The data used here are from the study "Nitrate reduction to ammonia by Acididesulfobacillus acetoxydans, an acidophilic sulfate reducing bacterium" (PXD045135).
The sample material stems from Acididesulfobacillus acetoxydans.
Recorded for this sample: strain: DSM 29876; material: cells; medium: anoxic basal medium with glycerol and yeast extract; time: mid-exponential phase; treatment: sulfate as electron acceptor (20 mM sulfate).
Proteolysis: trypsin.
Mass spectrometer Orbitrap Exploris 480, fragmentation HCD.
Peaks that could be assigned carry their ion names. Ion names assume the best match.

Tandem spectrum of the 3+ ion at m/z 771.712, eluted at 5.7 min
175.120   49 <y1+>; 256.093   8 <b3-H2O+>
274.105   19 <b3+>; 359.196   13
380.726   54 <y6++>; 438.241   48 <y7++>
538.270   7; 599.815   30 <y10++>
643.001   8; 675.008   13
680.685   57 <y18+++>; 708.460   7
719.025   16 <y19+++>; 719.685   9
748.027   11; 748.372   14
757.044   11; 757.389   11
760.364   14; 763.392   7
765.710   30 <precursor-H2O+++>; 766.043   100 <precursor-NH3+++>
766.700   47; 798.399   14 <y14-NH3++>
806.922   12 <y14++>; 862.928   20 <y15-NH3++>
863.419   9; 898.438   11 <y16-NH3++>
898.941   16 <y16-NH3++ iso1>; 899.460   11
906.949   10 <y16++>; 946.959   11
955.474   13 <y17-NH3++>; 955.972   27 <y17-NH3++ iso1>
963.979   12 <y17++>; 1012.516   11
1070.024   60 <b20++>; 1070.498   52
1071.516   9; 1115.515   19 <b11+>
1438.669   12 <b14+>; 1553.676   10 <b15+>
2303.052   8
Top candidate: ASDLNAENSGRPPEDRETAKR
Chance of being right: 90%
Explained intensity: 70% | Bonds covered: 9 of 20 | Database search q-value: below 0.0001 | Source protein: Peptide chain release factor 3 (prfC, A0A8S0Y386) | Location: 3-23 | Observed mass: 2312.114 Da | Order not fixed by the main ion series: A1-S2, A6-E7, N8-R11, P12-E14, R16-K20